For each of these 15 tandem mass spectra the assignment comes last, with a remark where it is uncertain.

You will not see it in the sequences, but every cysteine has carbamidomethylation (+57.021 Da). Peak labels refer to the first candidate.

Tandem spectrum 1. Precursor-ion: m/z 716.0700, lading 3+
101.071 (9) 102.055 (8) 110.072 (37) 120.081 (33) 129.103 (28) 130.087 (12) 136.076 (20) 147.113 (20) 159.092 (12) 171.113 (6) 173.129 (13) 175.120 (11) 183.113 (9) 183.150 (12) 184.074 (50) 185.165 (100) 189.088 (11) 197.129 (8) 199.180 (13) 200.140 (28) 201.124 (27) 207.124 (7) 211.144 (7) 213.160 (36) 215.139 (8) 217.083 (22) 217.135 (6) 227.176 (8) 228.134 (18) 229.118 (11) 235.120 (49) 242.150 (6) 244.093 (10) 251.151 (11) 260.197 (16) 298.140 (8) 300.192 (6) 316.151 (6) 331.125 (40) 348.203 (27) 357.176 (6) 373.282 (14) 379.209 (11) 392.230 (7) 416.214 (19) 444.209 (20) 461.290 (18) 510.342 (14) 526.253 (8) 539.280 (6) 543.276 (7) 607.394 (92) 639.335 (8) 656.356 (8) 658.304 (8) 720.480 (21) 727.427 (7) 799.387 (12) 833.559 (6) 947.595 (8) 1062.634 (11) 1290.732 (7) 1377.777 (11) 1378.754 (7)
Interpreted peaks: 147.113 = y1, 260.197 = y2, 373.282 = y3, 510.342 = y4, 607.394 = y5, 720.480 = y6, 833.559 = y7, 947.595 = y8, 1062.634 = y9, 1290.732 = y11, 1377.777 = y12, 213.160 = b2, 300.192 = b3, 543.276 = b5, 656.356 = b6, 129.103 = y1-H2O, 130.087 = y1-NH3, 526.253 = b5-NH3, 639.335 = b6-NH3, 185.165 = a2, 298.140 = int LSD-H2O, 316.151 = int LSD, 331.125 = int SEN, 348.203 = int LPH, 357.176 = int ENI, 444.209 = int LSEN, 461.290 = int LLPH, 102.055 = immonium E, 110.072 = immonium H
ID: VLSENILSDLDNLLPHILK
ID confidence: probable
Modified residues: none | Calculated monoisotopic mass: 2145.2045 Da | Precursor error: -7.6 ppm | Bond coverage: 15 of 18 | Protein: E3 ubiquitin-protein ligase TOM1-like (B11B22.010, Q9P4Z1)

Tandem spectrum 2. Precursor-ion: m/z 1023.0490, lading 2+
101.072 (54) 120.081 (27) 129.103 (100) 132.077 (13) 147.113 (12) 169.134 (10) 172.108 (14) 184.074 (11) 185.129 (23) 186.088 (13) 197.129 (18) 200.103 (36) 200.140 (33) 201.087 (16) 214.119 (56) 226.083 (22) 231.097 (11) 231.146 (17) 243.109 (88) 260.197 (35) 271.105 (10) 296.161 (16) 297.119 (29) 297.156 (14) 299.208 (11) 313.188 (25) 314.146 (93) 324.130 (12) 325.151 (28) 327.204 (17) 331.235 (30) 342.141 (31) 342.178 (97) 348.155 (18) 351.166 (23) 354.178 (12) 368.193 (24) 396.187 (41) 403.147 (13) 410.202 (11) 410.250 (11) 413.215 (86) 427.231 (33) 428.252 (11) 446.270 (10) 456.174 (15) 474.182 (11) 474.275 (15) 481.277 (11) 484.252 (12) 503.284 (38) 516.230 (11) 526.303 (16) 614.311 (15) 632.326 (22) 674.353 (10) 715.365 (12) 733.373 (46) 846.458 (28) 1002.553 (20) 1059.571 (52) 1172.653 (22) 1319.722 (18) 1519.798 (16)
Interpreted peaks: 260.197 = y2, 331.235 = y3, 503.284 = y5, 632.326 = y6, 733.373 = y7, 846.458 = y8, 1002.553 = y10, 1059.571 = y11, 1172.653 = y12, 1319.722 = y13, 1519.798 = y15, 214.119 = b2, 342.178 = b3, 413.215 = b4, 526.303 = b5, 428.252 = y4-H2O, 614.311 = y6-H2O, 715.365 = y7-H2O, 325.151 = b3-NH3, 396.187 = b4-NH3, 172.108 = int QA-CO, 185.129 = int AI, 200.103 = int QA, 200.140 = int AK, 201.087 = int AE, 231.097 = int TE, 243.109 = int NQ, 313.188 = int QAI, 314.146 = int NQA, 327.204 = int LGGV, 348.155 = int AEF, 403.147 = int TEGD, 427.231 = int NQAI, 101.072 = immonium Q, 120.081 = immonium F
ID: VNQAIAEFLGGVLTEGDAKL
ID confidence: secure
Modified residues: none | Calculated monoisotopic mass: 2044.0841 Da | Precursor error: -0.3 ppm | Bond coverage: 14 of 19 | Protein: Epoxide hydrolase (NCU00350, Q7RZL5)

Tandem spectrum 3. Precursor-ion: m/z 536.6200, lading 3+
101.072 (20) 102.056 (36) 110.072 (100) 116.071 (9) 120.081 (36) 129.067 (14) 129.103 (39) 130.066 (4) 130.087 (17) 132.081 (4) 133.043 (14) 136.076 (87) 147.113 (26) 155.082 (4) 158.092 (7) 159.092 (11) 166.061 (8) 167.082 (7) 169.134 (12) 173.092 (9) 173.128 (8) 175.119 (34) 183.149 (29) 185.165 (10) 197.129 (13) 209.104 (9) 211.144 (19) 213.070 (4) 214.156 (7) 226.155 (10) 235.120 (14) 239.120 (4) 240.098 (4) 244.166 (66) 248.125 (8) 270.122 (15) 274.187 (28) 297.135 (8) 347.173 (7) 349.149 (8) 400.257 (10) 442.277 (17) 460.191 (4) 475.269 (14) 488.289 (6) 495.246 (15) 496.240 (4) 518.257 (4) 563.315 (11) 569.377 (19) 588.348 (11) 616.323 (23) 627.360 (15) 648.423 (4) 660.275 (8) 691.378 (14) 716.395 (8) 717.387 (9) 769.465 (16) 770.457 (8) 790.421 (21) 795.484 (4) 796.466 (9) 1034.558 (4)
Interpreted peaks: 147.113 = y1, 244.166 = y2, 400.257 = y4, 563.315 = y5, 691.378 = y7, 475.269 = b4, 588.348 = b5, 717.387 = b6, 129.103 = y1-H2O, 130.087 = y1-NH3, 226.155 = y2-H2O, 347.173 = int FQA, 349.149 = int GAYG, 101.072 = immonium Q, 102.056 = immonium E, 120.081 = immonium F, 136.076 = immonium Y
ID: KFQALEAEGAYGVPK
ID confidence: secure
Modified residues: none | Calculated monoisotopic mass: 1606.8355 Da | Precursor error: +1.7 ppm | Bond coverage: 8 of 14 | Protein: Aminotransferase (NCU03500, F5HES1)

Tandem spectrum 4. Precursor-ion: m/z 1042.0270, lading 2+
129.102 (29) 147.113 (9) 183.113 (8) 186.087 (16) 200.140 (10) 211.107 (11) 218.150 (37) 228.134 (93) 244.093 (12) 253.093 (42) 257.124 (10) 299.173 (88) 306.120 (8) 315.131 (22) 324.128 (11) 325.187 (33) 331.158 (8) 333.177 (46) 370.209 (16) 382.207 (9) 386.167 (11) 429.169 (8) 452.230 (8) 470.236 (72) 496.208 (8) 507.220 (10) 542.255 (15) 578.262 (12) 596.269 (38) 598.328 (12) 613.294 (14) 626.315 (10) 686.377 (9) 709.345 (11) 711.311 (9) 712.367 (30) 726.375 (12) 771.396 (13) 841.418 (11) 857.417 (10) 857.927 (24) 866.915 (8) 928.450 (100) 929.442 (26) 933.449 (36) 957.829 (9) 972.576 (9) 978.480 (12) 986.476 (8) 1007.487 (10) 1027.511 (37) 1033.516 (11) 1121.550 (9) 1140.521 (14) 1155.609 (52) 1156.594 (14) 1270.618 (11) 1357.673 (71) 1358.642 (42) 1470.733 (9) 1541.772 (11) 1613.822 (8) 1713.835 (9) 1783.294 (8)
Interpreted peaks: 147.113 = y1, 218.150 = y2, 333.177 = y3, 470.236 = y4, 598.328 = y5, 712.367 = y6, 841.418 = y7, 1027.511 = y9, 1270.618 = y11, 1357.673 = y12, 1470.733 = y13, 1541.772 = y14, 771.396 = y14++, 1713.835 = y16, 857.417 = y16++, 228.134 = b2, 299.173 = b3, 370.209 = b4, 542.255 = b6, 613.294 = b7, 726.375 = b8, 928.450 = b10, 1155.609 = b12, 1613.822 = b16, 933.449 = b18++, 129.102 = y1-H2O, 452.230 = y4-H2O, 211.107 = b2-NH3, 596.269 = b7-NH3, 709.345 = b8-NH3, 200.140 = a2, 1033.516 = p-NH3++, 186.087 = int NA, 244.093 = int EN, 253.093 = int HD, 257.124 = int NAA, 315.131 = int AAGD, 324.128 = int HDA, 331.158 = int SDK
ID: LNAAGDAISDKVSENKHDAK
ID confidence: secure
Modified residues: none | Calculated monoisotopic mass: 2082.0342 Da | Precursor error: +2.5 ppm | Bond coverage: 17 of 19 | Protein: Glucose-repressible gene protein (grg-1, P22151)

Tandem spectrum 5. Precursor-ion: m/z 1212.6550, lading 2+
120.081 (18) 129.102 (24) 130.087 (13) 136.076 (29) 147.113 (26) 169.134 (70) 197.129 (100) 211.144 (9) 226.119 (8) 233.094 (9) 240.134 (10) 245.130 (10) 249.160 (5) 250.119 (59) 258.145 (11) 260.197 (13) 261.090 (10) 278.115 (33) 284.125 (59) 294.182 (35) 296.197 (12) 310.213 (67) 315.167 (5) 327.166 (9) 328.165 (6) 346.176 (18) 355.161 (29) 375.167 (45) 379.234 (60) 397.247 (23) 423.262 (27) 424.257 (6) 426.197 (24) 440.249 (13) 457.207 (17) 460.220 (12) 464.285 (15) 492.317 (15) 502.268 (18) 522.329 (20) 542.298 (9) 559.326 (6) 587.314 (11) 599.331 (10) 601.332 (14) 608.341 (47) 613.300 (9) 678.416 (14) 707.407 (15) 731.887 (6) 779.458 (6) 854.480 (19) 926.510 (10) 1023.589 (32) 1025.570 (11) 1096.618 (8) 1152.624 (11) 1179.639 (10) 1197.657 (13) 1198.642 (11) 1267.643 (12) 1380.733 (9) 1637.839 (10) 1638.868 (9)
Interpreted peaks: 147.113 = y1, 260.197 = y2, 423.262 = y3, 522.329 = y4, 678.416 = y6, 779.458 = y7, 1023.589 = y9, 1152.624 = y10, 1267.643 = y11, 1380.733 = y12, 1025.570 = y19++, 278.115 = b2, 375.167 = b3, 587.314 = b5, 129.102 = y1-H2O, 130.087 = y1-NH3, 261.090 = b2-NH3, 457.207 = b4-NH3, 250.119 = a2, 559.326 = a5, 240.134 = int SIG-H2O, 258.145 = int SIG, 310.213 = int PVL, 328.165 = int PFT-H2O, 346.176 = int PFT, 397.247 = int PVLS, 502.268 = int PFTGV, 601.332 = int PFTGVV, 120.081 = immonium F, 136.076 = immonium Y
ID: NYPVLSIGSLLDEPFTGVVYLK
ID confidence: secure
Modified residues: none | Calculated monoisotopic mass: 2423.2988 Da | Precursor error: -1.4 ppm | Bond coverage: 13 of 21 | Protein: 4-amino-5-hydroxymethyl-2-methylpyrimidine phosphate synthase (nmt-1, A7UXC1)

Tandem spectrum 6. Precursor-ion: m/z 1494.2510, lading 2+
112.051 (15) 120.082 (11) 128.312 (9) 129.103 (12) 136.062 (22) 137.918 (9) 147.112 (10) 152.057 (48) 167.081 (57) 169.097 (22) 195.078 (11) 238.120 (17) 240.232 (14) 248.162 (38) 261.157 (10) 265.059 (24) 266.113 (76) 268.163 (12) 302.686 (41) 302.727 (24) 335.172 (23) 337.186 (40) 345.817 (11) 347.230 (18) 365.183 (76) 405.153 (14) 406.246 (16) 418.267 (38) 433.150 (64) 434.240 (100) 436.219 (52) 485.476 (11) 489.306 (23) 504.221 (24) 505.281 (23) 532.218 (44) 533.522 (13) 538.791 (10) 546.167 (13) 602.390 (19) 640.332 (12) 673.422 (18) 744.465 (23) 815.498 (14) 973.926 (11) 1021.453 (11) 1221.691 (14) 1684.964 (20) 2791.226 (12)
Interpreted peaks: 147.112 = y1, 248.162 = y2, 347.230 = y3, 418.267 = y4, 489.306 = y5, 602.390 = y6, 673.422 = y7, 744.465 = y8, 815.498 = y9, 1684.964 = y17, 129.103 = y1-H2O, 120.082 = immonium F
ID: LIPS[+79.9663]PAVAEDDDPALFLEQAAAALAAVTK
ID confidence: probable
Modified residues: phosphorylation on S4 | Calculated monoisotopic mass: 2986.4940 Da | Precursor error: -2.2 ppm | Bond coverage: 10 of 28 | Protein: Chromodomain-helicase-DNA-binding protein 4 (crf7-1, Q7S7G9)

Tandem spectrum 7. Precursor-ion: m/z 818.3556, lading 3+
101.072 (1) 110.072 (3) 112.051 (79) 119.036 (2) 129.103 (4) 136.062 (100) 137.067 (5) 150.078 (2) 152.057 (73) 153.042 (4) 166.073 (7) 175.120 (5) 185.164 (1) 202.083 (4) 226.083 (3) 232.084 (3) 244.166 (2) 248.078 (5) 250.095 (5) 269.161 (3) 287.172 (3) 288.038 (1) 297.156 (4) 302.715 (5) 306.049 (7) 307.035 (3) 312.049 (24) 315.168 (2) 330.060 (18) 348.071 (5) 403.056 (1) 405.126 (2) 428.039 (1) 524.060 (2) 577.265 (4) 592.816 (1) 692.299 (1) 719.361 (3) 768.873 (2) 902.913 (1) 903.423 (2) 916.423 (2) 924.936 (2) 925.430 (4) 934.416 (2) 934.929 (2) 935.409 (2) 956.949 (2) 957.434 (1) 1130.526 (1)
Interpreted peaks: 175.120 = y1, 692.299 = y6, 1130.526 = y10, 202.083 = b3, 315.168 = b4, 297.156 = b4-H2O, 287.172 = a4, 101.072 = immonium Q
ID: GGSLQPM[+15.9949]DRPTS[+79.9663]PVQNDSSNNR
ID confidence: favoured
Other possibilities: GGSLQPM[+15.9949]DRPT[+79.9663]SPVQNDSSNNR (outside chance)
Same sequence; the site is what is uncertain.
Protein: Checkpoint protein kinase (NCU00978, Q7SGE4)

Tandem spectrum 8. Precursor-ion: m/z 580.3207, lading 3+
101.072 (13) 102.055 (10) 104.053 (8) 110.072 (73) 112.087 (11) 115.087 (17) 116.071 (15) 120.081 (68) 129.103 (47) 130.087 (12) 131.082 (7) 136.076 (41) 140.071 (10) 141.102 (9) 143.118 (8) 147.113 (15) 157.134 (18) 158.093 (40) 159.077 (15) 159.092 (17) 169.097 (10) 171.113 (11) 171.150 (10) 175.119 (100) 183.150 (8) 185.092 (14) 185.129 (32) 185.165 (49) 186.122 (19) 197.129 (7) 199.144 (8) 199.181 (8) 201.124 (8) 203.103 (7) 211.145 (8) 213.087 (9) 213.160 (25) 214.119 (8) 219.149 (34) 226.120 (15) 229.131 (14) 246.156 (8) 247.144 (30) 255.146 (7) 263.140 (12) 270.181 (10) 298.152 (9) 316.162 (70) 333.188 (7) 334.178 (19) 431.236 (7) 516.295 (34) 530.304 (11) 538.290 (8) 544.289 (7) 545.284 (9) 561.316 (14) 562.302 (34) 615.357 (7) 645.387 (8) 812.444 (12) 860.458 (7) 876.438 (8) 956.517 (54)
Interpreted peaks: 147.113 = y1, 860.458 = y7, 129.103 = y1-H2O, 130.087 = y1-NH3, 201.124 = y2-NH3, 213.087 = b2-H2O, 102.055 = a1, 203.103 = a2, 101.072 = immonium Q, 159.092 = immonium W
ID: ETPQKPVVEVWEVAK
ID confidence: uncertain

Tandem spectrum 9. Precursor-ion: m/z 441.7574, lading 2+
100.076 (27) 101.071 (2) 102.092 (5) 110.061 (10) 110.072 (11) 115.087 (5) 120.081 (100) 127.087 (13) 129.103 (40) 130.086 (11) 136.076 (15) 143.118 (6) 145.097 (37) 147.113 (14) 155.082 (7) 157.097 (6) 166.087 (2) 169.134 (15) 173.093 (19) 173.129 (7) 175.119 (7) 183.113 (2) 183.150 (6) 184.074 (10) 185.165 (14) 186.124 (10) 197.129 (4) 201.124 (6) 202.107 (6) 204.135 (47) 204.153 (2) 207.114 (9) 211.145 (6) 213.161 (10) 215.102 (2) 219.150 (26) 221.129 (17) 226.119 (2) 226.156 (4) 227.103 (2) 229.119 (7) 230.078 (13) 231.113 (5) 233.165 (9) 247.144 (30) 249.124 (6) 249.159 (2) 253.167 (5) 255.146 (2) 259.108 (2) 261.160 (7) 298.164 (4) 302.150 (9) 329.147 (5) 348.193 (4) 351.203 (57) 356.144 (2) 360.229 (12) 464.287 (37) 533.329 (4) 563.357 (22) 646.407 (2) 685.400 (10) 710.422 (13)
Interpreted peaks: 147.113 = y1, 204.135 = y2, 351.203 = y3, 464.287 = y4, 563.357 = y5, 710.422 = y6, 173.093 = b2, 129.103 = y1-H2O, 130.086 = y1-NH3, 186.124 = y2-H2O, 155.082 = b2-H2O, 302.150 = b3-H2O, 145.097 = a2, 185.165 = int VL-CO, 213.161 = int VL, 219.150 = int FV-CO, 221.129 = int TF-CO, 231.113 = int TF-H2O, 233.165 = int LF-CO, 247.144 = int FV, 249.124 = int TF, 261.160 = int LF, 348.193 = int TFV, 360.229 = int FVL, 120.081 = immonium F
ID: ATFVLFGK
ID confidence: secure
Modified residues: none | Calculated monoisotopic mass: 881.5011 Da | Precursor error: -1.0 ppm | Bond coverage: 6 of 7 | Protein: Enoyl reductase (ER) domain-containing protein (NCU06080, Q7S492)

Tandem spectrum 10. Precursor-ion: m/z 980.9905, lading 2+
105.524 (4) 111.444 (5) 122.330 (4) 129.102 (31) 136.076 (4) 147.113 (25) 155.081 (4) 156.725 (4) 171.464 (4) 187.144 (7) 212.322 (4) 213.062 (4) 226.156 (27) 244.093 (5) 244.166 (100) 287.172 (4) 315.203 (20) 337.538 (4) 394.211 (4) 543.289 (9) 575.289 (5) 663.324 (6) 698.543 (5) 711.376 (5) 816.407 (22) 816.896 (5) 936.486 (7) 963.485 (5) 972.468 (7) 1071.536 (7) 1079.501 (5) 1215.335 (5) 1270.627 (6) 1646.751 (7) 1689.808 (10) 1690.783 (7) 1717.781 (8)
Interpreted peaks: 147.113 = y1, 244.166 = y2, 315.203 = y3, 663.324 = y7, 816.407 = y16++, 543.289 = b5, 711.376 = b7, 936.486 = b9, 1646.751 = b16, 1717.781 = b17, 129.102 = y1-H2O, 226.156 = y2-H2O, 187.144 = a2, 1689.808 = a17, 972.468 = p-NH3++, 136.076 = immonium Y
ID: TLDGRPAPQYAQSSSSAPK
ID confidence: probable
Modified residues: none | Calculated monoisotopic mass: 1959.9650 Da | Precursor error: +0.7 ppm | Bond coverage: 8 of 18 | Protein: SEP-domain-containing protein (NCU01100, Q1K877)

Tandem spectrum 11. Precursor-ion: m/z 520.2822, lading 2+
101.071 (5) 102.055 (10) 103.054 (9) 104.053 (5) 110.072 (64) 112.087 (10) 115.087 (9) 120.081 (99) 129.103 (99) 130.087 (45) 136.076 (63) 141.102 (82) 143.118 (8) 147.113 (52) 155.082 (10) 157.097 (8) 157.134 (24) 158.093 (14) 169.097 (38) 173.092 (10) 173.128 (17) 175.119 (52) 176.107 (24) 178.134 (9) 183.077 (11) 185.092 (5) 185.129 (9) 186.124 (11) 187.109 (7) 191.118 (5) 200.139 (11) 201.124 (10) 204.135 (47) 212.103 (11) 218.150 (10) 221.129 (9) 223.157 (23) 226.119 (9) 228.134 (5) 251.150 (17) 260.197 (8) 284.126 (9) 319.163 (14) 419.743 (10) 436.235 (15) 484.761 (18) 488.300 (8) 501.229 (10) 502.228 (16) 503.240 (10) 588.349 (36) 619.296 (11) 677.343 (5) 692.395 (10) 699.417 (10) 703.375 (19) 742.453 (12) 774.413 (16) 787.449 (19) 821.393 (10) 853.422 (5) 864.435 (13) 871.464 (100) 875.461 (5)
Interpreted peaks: 175.119 = y1, 588.349 = y5, 703.375 = y6, 774.413 = y7, 871.464 = y8, 436.235 = y8++, 484.761 = y9++, 169.097 = b2, 158.093 = y1-NH3, 141.102 = a2, 284.126 = int PAD, 112.087 = immonium R-NH3
ID: APPADVNLSR
ID confidence: secure
Modified residues: none | Calculated monoisotopic mass: 1038.5458 Da | Precursor error: +3.9 ppm | Bond coverage: 6 of 9 | Protein: Coatomer subunit zeta (NCU02538, Q7SHS6)

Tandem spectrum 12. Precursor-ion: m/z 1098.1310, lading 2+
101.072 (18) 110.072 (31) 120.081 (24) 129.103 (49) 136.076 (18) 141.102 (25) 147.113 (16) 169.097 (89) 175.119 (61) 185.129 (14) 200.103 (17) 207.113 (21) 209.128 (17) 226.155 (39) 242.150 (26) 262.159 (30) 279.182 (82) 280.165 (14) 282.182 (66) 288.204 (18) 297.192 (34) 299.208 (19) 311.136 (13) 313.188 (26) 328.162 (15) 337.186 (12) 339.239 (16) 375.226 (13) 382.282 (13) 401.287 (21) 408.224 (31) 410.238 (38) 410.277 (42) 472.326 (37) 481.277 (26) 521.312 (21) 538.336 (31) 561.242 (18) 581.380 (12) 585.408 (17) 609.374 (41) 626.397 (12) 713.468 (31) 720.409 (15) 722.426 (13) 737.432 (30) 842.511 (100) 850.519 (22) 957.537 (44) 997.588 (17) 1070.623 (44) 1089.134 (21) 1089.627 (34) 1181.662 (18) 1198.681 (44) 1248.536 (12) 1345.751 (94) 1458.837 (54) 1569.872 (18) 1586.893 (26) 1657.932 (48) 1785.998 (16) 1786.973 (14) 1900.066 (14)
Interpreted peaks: 175.119 = y1, 288.204 = y2, 401.287 = y3, 472.326 = y4, 585.408 = y5, 713.468 = y6, 842.511 = y7, 957.537 = y8, 1070.623 = y9, 1198.681 = y10, 1345.751 = y11, 1458.837 = y12, 1586.893 = y13, 1657.932 = y14, 1785.998 = y15, 226.155 = b2, 297.192 = b3, 410.277 = b4, 538.336 = b5, 609.374 = b6, 737.432 = b7, 850.519 = b8, 997.588 = b9, 1181.662 = y10-NH3, 1569.872 = y13-NH3, 209.128 = b2-NH3, 279.182 = b3-H2O, 280.165 = b3-NH3, 521.312 = b5-NH3, 720.409 = b7-NH3, 382.282 = a4, 581.380 = a6, 1089.134 = p-H2O++, 1089.627 = p-NH3++, 141.102 = int PA-CO, 169.097 = int PA, 185.129 = int AL, 200.103 = int QA, 242.150 = int LQ, 282.182 = int PAL, 313.188 = int ALQ, 328.162 = int QAQ, 410.238 = int PALQ, 481.277 = int PALQA, 101.072 = immonium Q, 120.081 = immonium F
ID: KPALQAQLFQLDEQIALLR
ID confidence: secure
Modified residues: none | Calculated monoisotopic mass: 2194.2474 Da | Precursor error: +0.0 ppm | Bond coverage: 17 of 18 | Protein: YAG7-like dimerisation domain-containing protein (NCU03399, Q7RY12)

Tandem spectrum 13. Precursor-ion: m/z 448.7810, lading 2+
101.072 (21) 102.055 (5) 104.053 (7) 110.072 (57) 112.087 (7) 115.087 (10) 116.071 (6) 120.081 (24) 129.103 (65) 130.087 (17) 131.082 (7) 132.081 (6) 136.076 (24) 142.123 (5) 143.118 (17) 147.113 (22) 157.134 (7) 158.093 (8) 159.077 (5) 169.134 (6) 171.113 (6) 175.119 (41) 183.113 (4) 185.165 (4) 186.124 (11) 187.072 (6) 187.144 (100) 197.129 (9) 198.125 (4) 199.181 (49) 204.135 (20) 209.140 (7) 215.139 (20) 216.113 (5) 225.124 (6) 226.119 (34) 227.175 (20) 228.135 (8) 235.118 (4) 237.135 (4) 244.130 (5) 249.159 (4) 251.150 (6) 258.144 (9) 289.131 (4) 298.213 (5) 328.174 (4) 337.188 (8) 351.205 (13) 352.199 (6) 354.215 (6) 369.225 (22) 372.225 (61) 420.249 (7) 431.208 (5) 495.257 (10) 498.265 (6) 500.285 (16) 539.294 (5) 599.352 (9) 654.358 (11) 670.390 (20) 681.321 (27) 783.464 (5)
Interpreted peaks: 175.119 = y1, 670.390 = y6, 783.464 = y7, 227.175 = b2, 158.093 = y1-NH3, 199.181 = a2, 112.087 = immonium R-NH3
ID: LLDILGPR
ID confidence: uncertain
Other possibilities: LLIPEGVR (outside chance)
More than one sequence is compatible with the scan.

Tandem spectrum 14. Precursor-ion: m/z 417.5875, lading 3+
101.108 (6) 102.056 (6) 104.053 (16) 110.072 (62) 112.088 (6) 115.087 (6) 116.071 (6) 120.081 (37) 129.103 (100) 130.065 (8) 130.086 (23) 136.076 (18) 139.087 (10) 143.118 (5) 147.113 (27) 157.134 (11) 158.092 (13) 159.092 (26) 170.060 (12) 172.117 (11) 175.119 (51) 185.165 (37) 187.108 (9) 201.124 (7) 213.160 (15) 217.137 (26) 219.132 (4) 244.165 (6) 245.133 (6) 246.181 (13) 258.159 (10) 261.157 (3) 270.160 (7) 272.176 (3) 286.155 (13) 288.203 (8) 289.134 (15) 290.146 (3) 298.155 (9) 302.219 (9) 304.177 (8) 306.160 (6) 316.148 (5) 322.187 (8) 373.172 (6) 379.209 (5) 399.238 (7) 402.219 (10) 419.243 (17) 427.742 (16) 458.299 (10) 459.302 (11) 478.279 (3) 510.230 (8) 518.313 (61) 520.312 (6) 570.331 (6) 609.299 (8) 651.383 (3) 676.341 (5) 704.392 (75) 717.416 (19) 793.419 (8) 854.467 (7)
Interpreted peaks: 147.113 = y1, 246.181 = y2, 717.416 = y7, 854.467 = y8, 427.742 = y8++, 213.160 = b2, 129.103 = y1-H2O, 130.086 = y1-NH3, 322.187 = y6-NH3++, 185.165 = a2, 316.148 = int VSE, 373.172 = int GVSE, 379.209 = int ALHG, 101.108 = immonium K, 102.056 = immonium E, 110.072 = immonium H
ID: LVALHGVSEVVK
ID confidence: probable
Modified residues: none | Calculated monoisotopic mass: 1249.7394 Da | Precursor error: +1.0 ppm | Bond coverage: 5 of 11 | Protein: ER membrane protein complex subunit 1 (NCU00614, Q7SI37)

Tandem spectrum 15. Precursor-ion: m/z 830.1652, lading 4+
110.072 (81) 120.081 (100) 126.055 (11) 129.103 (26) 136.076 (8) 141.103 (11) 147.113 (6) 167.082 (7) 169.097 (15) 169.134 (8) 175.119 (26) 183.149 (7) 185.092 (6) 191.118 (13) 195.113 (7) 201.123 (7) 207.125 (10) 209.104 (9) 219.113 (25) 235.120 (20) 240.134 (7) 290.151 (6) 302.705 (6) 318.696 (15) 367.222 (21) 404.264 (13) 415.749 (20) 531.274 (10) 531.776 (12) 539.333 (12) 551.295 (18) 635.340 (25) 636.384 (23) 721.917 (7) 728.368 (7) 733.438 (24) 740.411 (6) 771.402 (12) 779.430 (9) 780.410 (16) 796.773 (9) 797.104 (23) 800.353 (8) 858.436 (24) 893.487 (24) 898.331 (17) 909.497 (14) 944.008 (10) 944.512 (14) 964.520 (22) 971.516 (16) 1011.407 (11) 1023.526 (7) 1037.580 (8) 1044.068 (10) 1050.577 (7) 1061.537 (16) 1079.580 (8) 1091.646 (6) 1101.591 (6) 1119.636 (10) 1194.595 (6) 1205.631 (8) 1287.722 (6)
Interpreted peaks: 175.119 = y1, 771.402 = y6, 858.436 = y7, 971.516 = y8, 1205.631 = y10, 1023.526 = y19++, 728.368 = y20+++, 120.081 = b2-NH3++, 1037.580 = b10-H3PO4, 110.072 = immonium H
ID: RVSLS[+79.9663]DVLNAHPVDSTGLGNPHISPLEQER
ID confidence: outside chance
Other possibilities: RVS[+79.9663]LSDVLNAHPVDSTGLGNPHISPLEQER (outside chance)
Same sequence; the site is what is uncertain.

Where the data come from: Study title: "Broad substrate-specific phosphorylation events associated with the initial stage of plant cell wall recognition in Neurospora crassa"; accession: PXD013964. This one is from Neurospora crassa. The enzyme used for digestion was trypsin. Measured on Q Exactive.